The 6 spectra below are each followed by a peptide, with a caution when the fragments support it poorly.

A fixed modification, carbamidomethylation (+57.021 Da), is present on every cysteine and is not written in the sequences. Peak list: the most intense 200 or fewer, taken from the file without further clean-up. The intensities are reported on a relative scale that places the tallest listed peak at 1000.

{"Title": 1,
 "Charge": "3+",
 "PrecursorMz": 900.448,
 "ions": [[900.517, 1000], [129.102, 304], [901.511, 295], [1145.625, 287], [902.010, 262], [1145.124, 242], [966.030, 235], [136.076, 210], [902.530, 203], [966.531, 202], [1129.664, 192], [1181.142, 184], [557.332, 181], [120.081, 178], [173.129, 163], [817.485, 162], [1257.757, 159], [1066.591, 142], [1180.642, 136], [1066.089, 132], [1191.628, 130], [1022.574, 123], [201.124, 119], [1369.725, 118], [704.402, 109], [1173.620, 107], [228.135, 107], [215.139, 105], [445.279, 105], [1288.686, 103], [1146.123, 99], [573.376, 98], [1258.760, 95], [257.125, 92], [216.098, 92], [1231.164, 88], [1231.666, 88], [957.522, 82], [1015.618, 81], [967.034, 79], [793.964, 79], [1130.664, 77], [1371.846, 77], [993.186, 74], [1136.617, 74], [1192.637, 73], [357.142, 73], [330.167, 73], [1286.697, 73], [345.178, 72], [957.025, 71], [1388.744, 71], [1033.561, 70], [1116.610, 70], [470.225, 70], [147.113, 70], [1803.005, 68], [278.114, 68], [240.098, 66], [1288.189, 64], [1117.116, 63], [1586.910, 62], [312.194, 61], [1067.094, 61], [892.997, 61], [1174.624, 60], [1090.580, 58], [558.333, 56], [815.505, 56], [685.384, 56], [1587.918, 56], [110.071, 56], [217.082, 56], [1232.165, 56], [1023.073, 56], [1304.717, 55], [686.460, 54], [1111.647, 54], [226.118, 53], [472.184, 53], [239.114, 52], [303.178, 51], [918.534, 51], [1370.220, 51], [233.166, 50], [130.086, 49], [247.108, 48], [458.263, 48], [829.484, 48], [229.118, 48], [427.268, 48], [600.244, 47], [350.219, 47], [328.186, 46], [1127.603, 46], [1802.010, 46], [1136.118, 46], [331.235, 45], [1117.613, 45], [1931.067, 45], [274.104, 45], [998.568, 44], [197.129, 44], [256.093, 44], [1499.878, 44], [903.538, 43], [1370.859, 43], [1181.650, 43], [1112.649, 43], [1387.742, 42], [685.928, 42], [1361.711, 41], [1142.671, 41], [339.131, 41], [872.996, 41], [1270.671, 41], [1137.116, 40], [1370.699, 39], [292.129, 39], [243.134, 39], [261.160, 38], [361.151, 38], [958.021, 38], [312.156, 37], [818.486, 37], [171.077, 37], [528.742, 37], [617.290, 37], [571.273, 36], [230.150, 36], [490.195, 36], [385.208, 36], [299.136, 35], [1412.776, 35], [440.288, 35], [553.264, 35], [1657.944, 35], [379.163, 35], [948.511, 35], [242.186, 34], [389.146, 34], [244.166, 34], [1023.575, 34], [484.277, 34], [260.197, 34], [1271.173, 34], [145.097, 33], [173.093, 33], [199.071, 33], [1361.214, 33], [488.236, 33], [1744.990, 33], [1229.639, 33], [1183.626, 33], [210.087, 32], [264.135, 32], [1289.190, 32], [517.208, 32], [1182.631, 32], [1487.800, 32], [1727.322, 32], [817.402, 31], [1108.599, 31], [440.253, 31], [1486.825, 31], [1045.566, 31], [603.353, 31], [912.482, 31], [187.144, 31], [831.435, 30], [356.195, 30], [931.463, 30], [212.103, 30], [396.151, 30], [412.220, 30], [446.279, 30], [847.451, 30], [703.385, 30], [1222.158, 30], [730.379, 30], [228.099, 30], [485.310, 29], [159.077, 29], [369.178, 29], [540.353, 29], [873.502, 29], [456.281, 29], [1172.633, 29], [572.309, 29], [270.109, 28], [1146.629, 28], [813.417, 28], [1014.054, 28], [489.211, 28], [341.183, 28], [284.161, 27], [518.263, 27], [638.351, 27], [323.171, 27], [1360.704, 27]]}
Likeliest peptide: (ac)-NT(ph)AGTSLEGSASEIKNLSELKNALK picked at isotope +2, probability 0.98
Formula: C110H190N31O45P; Calculated monoisotopic mass: 2696.3270 Da; Bonds covered: 23 of 24
Peaks accounted for: 147.113 y(1) | 260.197 y(2) | 331.235 y(3) | 445.279 y(4) | 573.376 y(5) | 686.460 y(6) | 815.505 y(7) | 902.530 y(8) | 1015.618 y(9) | 1129.664 y(10) | 1257.757 y(11) | 1370.859 y(12) | 685.928 y(12) 2+ | 1499.878 y(13) | 1586.910 y(14) | 793.964 y(14) 2+ | 1657.944 y(15) | 829.484 y(15) 2+ | 1744.990 y(16) | 872.996 y(16) 2+ | 1802.010 y(17) | 1931.067 y(18) | 966.030 y(18) 2+ | 1022.574 y(19) 2+ | 1066.089 y(20) 2+ | 1116.610 y(21) 2+ | 1145.124 y(22) 2+ | 1180.642 y(23) 2+ | 129.102 y(1)-H2O | 130.086 y(1)-NH3 | 242.186 y(2)-H2O | 427.268 y(4)-H2O | 1111.647 y(10)-H2O | 892.997 y(17)-NH3 2+ | 957.025 y(18)-H2O 2+ | 1014.054 y(19)-NH3 2+ | 1136.118 y(22)-H2O 2+ | 1136.617 y(22)-NH3 2+ | 1222.158 y(24)-H3PO4 2+ | 240.098 b(2)-H3PO4 | 216.098 int. GSA | 256.093 int. EGS-H2O | 274.104 int. EGS | 312.156 int. SLE-H2O | 330.167 int. SLE | 458.263 int. SEIK | 446.279 y(4) 13C | 873.502 y(16) 2+ 13C | 903.538 y(8) 13C | 957.522 y(18)-H2O 2+ 13C | 958.021 y(18)-H2O 2+ 13C2 | 966.531 y(18) 2+ 13C | 967.034 y(18) 2+ 13C2 | 1023.073 y(19) 2+ 13C | 1023.575 y(19) 2+ 13C2 | 1066.591 y(20) 2+ 13C | 1067.094 y(20) 2+ 13C2 | 1112.649 y(10)-H2O 13C | 1117.116 y(21) 2+ 13C | 1117.613 y(21) 2+ 13C2 | 1130.664 y(10) 13C | 1137.116 y(22)-NH3 2+ 13C | 1145.625 y(22) 2+ 13C | 1146.123 y(22) 2+ 13C2 | 1146.629 y(22) 2+ 13C3 | 1181.142 y(23) 2+ 13C | 1181.650 y(23) 2+ 13C2 | 1258.760 y(11) 13C | 1371.846 y(12) 13C | 1587.918 y(14) 13C | 1803.005 y(17) 13C

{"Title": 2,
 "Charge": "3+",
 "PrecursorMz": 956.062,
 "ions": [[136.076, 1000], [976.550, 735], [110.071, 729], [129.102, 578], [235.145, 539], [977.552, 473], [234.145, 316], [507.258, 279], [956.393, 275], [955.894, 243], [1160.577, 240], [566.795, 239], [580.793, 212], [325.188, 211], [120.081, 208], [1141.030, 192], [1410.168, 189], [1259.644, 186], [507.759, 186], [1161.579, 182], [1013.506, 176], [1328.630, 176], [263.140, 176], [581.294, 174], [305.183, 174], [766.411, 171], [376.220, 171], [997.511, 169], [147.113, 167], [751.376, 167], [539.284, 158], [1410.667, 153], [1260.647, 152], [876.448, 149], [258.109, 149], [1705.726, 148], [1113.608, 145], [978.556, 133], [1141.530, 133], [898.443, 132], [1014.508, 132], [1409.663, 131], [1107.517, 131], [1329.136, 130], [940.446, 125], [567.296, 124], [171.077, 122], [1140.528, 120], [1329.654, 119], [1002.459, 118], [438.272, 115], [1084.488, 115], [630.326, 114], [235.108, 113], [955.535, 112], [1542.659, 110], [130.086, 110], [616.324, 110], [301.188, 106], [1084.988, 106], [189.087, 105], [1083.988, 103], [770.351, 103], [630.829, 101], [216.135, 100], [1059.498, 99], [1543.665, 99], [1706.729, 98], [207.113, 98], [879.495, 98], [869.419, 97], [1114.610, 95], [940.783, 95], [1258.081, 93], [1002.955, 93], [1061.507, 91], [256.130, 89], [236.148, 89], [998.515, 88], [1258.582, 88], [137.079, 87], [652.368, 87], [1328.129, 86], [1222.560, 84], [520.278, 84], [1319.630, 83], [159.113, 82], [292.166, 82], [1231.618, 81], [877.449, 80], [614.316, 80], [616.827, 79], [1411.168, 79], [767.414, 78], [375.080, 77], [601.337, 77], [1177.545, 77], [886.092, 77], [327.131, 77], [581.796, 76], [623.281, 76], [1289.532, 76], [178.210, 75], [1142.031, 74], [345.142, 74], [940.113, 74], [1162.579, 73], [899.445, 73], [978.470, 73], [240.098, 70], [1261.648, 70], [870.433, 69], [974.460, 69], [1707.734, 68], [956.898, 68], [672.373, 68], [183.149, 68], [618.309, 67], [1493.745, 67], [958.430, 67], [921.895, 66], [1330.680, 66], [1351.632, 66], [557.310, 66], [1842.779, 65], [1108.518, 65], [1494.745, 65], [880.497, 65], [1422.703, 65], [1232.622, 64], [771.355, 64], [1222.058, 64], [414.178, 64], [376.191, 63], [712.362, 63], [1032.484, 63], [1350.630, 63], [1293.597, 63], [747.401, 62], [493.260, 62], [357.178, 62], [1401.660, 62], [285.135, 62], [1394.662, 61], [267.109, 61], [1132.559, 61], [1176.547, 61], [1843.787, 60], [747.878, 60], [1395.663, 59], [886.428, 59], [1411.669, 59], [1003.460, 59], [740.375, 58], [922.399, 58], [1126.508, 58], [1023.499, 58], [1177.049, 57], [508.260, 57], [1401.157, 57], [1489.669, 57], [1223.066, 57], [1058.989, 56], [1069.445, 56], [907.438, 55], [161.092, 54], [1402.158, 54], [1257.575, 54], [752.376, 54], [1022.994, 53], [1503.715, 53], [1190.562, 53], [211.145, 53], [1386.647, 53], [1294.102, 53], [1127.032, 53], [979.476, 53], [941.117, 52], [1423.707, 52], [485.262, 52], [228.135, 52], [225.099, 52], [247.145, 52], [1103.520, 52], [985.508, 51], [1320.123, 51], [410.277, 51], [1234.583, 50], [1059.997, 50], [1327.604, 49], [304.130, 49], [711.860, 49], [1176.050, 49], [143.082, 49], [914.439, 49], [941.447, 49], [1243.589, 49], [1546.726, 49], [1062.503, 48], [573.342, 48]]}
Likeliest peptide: no reliable match

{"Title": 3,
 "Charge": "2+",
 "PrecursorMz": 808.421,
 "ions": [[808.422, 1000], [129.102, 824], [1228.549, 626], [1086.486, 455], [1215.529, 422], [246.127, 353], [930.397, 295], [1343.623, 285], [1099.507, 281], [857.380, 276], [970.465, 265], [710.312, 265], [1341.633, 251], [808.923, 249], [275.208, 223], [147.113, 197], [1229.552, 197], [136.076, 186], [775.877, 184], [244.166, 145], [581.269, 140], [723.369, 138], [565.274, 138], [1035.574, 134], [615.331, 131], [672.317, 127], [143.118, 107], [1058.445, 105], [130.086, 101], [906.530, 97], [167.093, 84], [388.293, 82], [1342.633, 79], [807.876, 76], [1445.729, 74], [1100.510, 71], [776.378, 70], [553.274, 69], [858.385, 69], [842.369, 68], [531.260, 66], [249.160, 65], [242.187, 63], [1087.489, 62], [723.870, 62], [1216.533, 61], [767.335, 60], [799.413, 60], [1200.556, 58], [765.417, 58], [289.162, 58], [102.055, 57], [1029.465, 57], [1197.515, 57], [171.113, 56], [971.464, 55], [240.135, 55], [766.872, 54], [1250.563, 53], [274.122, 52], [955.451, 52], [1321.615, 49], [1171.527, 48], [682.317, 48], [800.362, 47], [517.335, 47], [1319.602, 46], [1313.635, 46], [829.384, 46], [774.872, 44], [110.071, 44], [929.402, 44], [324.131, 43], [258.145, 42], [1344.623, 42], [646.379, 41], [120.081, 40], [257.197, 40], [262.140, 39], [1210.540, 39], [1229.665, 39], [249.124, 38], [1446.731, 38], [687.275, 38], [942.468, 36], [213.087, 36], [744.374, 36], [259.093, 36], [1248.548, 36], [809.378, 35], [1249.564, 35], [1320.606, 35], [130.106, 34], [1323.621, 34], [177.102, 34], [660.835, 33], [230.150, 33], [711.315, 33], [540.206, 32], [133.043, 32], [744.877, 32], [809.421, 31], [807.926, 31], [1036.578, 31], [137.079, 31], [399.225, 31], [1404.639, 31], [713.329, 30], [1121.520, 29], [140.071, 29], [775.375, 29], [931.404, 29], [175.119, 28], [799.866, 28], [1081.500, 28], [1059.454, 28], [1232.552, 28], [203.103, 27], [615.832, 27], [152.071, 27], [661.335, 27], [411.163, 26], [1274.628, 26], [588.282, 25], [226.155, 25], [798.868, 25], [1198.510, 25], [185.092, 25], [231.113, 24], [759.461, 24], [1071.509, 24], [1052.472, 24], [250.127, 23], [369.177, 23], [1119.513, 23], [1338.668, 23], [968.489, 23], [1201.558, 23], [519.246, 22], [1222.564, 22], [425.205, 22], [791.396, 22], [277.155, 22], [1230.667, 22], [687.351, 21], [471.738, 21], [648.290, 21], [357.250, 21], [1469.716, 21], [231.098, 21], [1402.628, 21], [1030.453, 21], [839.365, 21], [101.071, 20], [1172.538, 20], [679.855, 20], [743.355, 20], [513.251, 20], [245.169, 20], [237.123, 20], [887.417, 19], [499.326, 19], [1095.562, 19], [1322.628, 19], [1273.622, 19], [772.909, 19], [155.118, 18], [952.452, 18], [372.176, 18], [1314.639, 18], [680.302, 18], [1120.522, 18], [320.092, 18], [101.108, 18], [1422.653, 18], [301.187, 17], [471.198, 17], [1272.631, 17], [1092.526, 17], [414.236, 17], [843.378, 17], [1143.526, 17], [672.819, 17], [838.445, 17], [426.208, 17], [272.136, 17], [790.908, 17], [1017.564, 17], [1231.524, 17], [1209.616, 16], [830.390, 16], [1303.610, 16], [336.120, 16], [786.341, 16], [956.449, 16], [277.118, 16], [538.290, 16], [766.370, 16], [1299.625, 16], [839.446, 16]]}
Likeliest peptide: no confident match

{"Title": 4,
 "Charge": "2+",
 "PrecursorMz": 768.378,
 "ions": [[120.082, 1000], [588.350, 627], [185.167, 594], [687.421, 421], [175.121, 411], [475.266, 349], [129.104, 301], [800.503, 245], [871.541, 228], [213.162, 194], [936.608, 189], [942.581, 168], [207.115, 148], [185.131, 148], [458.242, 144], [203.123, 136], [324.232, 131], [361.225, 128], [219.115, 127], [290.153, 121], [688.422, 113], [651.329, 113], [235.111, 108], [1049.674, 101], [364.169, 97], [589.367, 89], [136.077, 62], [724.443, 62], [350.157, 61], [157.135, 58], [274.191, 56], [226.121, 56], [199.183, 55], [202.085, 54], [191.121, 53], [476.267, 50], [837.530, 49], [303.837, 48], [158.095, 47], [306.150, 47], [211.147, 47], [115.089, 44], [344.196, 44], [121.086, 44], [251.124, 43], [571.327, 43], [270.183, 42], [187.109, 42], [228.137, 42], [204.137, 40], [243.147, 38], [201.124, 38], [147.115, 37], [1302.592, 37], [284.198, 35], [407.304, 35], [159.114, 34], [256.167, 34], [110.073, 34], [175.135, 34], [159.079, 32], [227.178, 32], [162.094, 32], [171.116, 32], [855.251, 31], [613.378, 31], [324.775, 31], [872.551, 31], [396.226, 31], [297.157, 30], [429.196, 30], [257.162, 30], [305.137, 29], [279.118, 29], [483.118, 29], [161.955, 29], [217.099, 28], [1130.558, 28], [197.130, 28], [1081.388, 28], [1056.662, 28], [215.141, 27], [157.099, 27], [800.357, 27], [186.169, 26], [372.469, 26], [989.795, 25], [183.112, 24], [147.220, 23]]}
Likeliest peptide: none found

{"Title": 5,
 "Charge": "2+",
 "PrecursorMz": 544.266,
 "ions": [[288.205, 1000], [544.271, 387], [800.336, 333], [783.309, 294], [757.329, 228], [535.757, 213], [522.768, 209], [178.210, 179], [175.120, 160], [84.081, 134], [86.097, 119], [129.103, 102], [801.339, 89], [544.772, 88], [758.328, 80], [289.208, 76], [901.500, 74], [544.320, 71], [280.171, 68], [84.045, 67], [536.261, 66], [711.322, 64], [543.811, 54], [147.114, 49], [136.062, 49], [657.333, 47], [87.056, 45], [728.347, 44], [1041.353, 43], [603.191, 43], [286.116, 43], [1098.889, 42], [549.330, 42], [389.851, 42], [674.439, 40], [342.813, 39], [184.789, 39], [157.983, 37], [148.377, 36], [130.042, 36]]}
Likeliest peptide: unidentified

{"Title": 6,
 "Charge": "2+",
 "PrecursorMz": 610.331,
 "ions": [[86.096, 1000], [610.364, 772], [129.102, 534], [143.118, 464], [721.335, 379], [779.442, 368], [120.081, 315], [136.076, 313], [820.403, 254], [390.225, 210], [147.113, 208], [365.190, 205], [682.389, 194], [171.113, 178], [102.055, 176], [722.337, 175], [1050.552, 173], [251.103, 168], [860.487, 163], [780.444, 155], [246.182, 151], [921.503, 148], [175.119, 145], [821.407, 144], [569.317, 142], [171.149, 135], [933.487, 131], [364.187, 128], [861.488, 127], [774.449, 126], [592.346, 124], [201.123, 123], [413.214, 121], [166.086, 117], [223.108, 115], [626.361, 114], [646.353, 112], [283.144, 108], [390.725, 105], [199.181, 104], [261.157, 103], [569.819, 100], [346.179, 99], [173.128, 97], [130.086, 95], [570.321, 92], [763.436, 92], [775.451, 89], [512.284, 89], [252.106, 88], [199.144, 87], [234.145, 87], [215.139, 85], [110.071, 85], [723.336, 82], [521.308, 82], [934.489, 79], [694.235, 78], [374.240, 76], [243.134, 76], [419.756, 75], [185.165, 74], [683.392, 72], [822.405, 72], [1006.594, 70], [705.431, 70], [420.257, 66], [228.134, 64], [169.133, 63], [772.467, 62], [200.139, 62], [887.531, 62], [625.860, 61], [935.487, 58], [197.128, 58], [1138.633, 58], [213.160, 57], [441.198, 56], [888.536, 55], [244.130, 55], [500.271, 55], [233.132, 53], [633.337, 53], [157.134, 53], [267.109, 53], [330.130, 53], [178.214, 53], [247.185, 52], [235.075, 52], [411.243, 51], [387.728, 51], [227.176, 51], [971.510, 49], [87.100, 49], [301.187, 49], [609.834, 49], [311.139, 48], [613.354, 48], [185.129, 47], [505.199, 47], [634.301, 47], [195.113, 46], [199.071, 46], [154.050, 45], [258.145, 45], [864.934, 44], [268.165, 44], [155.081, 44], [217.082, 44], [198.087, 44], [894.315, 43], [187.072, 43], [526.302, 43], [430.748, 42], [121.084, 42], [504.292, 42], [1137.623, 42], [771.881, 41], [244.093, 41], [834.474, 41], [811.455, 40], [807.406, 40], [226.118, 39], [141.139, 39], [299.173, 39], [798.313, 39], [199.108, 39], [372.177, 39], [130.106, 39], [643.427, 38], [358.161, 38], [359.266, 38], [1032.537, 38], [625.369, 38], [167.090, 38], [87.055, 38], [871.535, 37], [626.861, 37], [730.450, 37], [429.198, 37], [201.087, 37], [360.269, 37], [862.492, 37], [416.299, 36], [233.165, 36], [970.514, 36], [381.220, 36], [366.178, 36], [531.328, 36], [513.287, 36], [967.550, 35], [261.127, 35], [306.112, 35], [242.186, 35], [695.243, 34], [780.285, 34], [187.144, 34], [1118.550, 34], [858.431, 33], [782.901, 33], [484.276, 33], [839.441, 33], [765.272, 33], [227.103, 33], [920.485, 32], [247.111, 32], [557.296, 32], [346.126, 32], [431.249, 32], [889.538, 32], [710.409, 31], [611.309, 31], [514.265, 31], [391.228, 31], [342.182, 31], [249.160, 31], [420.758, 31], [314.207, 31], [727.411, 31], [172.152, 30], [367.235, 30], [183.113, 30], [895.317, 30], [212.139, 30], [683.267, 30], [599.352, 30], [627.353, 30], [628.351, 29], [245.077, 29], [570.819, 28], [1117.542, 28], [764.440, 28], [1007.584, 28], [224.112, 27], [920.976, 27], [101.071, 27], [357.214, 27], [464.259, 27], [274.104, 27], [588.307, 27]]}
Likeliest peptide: KALS(ph)VFFTVK, probability 0.50 / KALSVFFT(ph)VK, probability 0.40
Same sequence; the site is what is uncertain.
Peaks accounted for, taking the likeliest candidate: 147.113 y(1) | 246.182 y(2) | 200.139 b(2) | 129.102 y(1)-H2O | 130.086 y(1)-NH3 | 183.113 b(2)-NH3 | 86.096 imm L/I | 120.081 imm F | 87.100 imm L/I 13C | 121.084 imm F 13C | 130.106 y(1)-H2O 13C | 247.185 y(2) 13C

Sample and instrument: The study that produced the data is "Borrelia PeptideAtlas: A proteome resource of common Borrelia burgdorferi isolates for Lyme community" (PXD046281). The sample was obtained from Borreliella burgdorferi. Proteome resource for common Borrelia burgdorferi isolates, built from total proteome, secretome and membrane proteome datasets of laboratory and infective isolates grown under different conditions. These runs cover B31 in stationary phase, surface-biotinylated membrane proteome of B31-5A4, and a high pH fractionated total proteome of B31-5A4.